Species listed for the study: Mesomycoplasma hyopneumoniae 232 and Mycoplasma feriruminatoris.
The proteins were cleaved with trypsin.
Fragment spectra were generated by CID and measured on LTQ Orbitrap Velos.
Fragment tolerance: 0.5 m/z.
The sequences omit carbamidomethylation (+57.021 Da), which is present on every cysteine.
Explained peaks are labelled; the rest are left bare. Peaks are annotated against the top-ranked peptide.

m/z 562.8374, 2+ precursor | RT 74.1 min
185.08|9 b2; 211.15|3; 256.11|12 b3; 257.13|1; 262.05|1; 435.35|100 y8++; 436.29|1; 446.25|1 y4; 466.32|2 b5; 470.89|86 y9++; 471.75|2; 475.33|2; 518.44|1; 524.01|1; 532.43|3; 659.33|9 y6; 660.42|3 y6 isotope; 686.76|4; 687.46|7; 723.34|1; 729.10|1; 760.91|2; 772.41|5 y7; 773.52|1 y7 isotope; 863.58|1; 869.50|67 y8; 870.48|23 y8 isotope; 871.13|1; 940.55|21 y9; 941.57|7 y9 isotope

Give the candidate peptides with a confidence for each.
1. ALAPLVNALDK (0.99)

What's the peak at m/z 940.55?
That's y9 at m/z 940.55, in other words the last 9 residues (APLVNALDK), charge 1+.

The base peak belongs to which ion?
The ion at m/z 435.35 is y8++, corresponding to the last 8 residues (PLVNALDK), charge 2+.

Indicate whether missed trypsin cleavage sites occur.
Count: 0.